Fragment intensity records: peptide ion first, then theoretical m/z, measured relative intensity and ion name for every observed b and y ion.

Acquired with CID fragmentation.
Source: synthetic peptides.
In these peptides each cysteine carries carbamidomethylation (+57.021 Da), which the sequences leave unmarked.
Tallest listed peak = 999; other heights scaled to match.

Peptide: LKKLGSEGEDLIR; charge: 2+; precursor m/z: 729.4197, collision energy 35
```text
242.186 (60) [b2]
288.203 (20) [y2]
370.281 (60) [b3]
401.287 (130) [y3]
483.365 (110) [b4]
516.314 (60) [y4]
540.387 (40) [b5]
544.783 (10) [y10 2+]
608.830 (999) [y11 2+]
627.419 (30) [b6]
645.357 (20) [y5]
672.878 (150) [y12 2+]
702.378 (160) [y6]
756.461 (50) [b7]
813.483 (20) [b8]
831.421 (70) [y7]
918.453 (130) [y8]
942.525 (40) [b9]
975.474 (589) [y9]
1057.552 (100) [b10]
1088.558 (460) [y10]
1170.636 (10) [b11]
1216.653 (140) [y11]
1283.721 (40) [b12]
```

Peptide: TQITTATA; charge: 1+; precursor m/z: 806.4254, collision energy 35
```text
230.114 (20) [b2]
343.198 (30) [b3]
444.245 (100) [b4]
464.235 (90) [y5]
545.293 (110) [b5]
577.319 (140) [y6]
616.330 (999) [b6]
717.378 (679) [b7]
```

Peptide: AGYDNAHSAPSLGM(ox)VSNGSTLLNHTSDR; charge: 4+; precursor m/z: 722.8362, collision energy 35
```text
377.178 (20) [y3]
407.156 (20) [b4]
421.709 (20) [y7 2+]
444.186 (30) [b9 2+]
478.226 (40) [y4]
500.918 (10) [y14 3+]
521.199 (20) [b5]
528.775 (30) [y9 2+]
536.228 (60) [b11 2+]
549.930 (120) [y15 3+]
568.937 (100) [y16 3+]
572.291 (40) [y10 2+]
592.236 (20) [b6]
592.770 (140) [b12 2+]
600.802 (150) [y11 2+]
606.632 (50) [y17 3+]
615.284 (20) [y5]
621.281 (130) [b13 2+]
635.643 (20) [y18 3+]
657.823 (280) [y12 2+]
667.993 (759) [y19 3+]
691.672 (30) [y20 3+]
694.799 (310) [b14 2+]
701.339 (999) [y13 2+]
729.327 (40) [y6]
744.333 (210) [b15 2+]
750.874 (450) [y14 2+]
766.370 (30) [y22 3+]
787.849 (50) [b16 2+]
790.049 (30) [y23 3+]
804.373 (10) [b24 3+]
816.327 (40) [b8]
824.391 (280) [y15 2+]
828.063 (50) [y24 3+]
842.411 (30) [y7]
844.870 (70) [b17 2+]
852.902 (759) [y16 2+]
866.405 (130) [y25 3+]
873.381 (30) [b18 2+]
887.364 (230) [b9]
909.444 (70) [y17 2+]
920.760 (90) [y26 3+]
939.767 (60) [y27 3+]
952.960 (70) [y18 2+]
955.496 (20) [y8]
967.421 (10) [b20 2+]
1001.487 (110) [y19 2+]
1071.449 (60) [b11]
1080.505 (10) [b22 2+]
1184.533 (80) [b12]
1241.555 (30) [b13]
```

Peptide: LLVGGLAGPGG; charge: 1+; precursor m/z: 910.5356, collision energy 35
```text
287.135 (50) [y4]
358.172 (90) [y5]
383.265 (10) [b4]
440.287 (100) [b5]
471.256 (70) [y6]
528.278 (70) [y7]
553.371 (290) [b6]
585.299 (320) [y8]
624.408 (769) [b7]
681.429 (999) [b8]
684.367 (350) [y9]
778.482 (60) [b9]
797.452 (10) [y10]
835.504 (290) [b10]
```

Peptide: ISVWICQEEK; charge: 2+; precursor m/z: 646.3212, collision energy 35
```text
201.123 (30) [b2]
276.155 (40) [y2]
300.192 (60) [b3]
405.198 (40) [y3]
486.271 (260) [b4]
496.729 (140) [y7 2+]
533.257 (110) [y4]
546.263 (609) [y8 2+]
589.779 (70) [y9 2+]
599.355 (160) [b5]
693.287 (819) [y5]
759.386 (30) [b6]
806.371 (829) [y6]
887.444 (50) [b7]
992.451 (999) [y7]
1016.487 (40) [b8]
1091.519 (280) [y8]
1145.530 (80) [b9]
1178.551 (110) [y9]
```

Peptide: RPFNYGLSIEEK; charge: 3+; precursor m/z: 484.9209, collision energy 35
```text
201.118 (20) [b3 2+]
254.161 (70) [b2]
258.140 (20) [b4 2+]
259.645 (20) [y4 2+]
276.155 (30) [y2]
303.161 (130) [y5 2+]
339.672 (180) [b5 2+]
359.703 (200) [y6 2+]
368.182 (440) [b6 2+]
388.213 (120) [y7 2+]
401.230 (20) [b3]
405.198 (120) [y3]
424.724 (999) [b7 2+]
468.240 (300) [b8 2+]
469.745 (70) [y8 2+]
515.273 (210) [b4]
518.282 (220) [y4]
524.782 (40) [b9 2+]
526.767 (20) [y9 2+]
589.304 (60) [b10 2+]
600.301 (110) [y10 2+]
605.314 (749) [y5]
653.825 (60) [b11 2+]
678.336 (90) [b5]
718.398 (210) [y6]
735.357 (190) [b6]
775.420 (210) [y7]
848.441 (80) [b7]
938.483 (10) [y8]
```

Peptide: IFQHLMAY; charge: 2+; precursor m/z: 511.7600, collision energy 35
```text
182.081 (549) [y1]
253.118 (430) [y2]
261.160 (60) [b2]
381.684 (10) [y6 2+]
384.159 (70) [y3]
385.705 (30) [b6 2+]
389.218 (20) [b3]
421.223 (260) [b7 2+]
455.218 (40) [y7 2+]
497.243 (60) [y4]
526.277 (20) [b4]
634.302 (30) [y5]
639.361 (100) [b5]
762.360 (180) [y6]
770.402 (729) [b6]
841.439 (999) [b7]
909.429 (60) [y7]
```

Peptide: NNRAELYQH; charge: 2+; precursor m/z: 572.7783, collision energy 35
```text
284.135 (40) [y2]
349.683 (20) [b6 2+]
385.194 (40) [b3]
431.214 (30) [b7 2+]
447.199 (140) [y3]
456.231 (30) [b4]
458.735 (10) [y7 2+]
495.244 (40) [b8 2+]
515.757 (40) [y8 2+]
560.283 (140) [y4]
585.274 (180) [b5]
689.325 (20) [y5]
698.358 (280) [b6]
760.362 (50) [y6]
861.421 (410) [b7]
916.464 (10) [y7]
989.480 (999) [b8]
```

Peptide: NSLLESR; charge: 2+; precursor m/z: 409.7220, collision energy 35
```text
175.119 (20) [y1]
202.082 (220) [b2]
262.151 (90) [y2]
309.184 (30) [y5 2+]
315.166 (509) [b3]
352.701 (50) [y6 2+]
391.194 (589) [y3]
428.250 (140) [b4]
504.278 (999) [y4]
557.293 (40) [b5]
617.362 (519) [y5]
704.394 (30) [y6]
```

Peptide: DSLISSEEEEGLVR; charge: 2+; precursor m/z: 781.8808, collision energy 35
```text
274.187 (160) [y2]
316.150 (190) [b3]
387.271 (60) [y3]
429.234 (230) [b4]
444.293 (260) [y4]
480.735 (20) [y8 2+]
516.266 (80) [b5]
573.336 (160) [y5]
603.298 (40) [b6]
624.309 (150) [y11 2+]
680.851 (120) [y12 2+]
702.378 (150) [y6]
724.367 (10) [y13 2+]
732.341 (80) [b7]
831.421 (250) [y7]
861.384 (80) [b8]
960.463 (180) [y8]
990.426 (80) [b9]
1047.495 (320) [y9]
1119.469 (140) [b10]
1134.527 (999) [y10]
1176.490 (60) [b11]
1247.611 (130) [y11]
1289.574 (190) [b12]
1388.643 (140) [b13]
```

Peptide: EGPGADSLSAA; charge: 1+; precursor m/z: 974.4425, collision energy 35
```text
341.146 (250) [b4]
527.210 (110) [b6]
614.242 (50) [b7]
634.304 (30) [y7]
691.326 (999) [y8]
727.326 (340) [b8]
788.378 (470) [y9]
814.358 (230) [b9]
845.400 (10) [y10]
885.395 (789) [b10]
```